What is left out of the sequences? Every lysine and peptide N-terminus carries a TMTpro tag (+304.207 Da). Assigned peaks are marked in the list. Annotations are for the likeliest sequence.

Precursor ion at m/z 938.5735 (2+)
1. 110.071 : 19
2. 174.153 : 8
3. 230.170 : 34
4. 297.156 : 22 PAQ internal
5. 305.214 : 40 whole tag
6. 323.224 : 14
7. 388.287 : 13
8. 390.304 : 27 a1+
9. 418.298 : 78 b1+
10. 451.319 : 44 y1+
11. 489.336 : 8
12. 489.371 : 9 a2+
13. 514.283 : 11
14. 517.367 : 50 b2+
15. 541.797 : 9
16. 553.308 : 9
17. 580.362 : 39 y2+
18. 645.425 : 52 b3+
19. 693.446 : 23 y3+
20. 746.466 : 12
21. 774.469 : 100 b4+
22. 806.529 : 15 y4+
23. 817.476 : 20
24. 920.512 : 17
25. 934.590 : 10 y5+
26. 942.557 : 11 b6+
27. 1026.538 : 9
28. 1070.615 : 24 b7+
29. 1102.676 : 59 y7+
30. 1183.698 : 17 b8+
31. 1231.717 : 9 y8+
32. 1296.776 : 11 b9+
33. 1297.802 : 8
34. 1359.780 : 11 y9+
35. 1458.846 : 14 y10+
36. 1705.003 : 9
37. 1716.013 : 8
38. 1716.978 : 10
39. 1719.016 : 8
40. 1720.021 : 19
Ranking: {"LVQEPAQIIEK": 0.99}
Calculated monoisotopic mass: 1875.1326 Da; Backbone bonds with an ion: 9 of 10; Species: Mus musculus; Neutral mass: 1875.132 Da; Termini: one end was not made by the enzyme; Stretches of unproven order: P5-A6

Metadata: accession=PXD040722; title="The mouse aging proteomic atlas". Derived from Mus musculus. The sample: strain: C57BL/6J; genotype: wild type; mixed in run: ages 6, 15, 24 and 30 months. The proteins underwent trypsin digestion. Instrument: Orbitrap Fusion Lumos.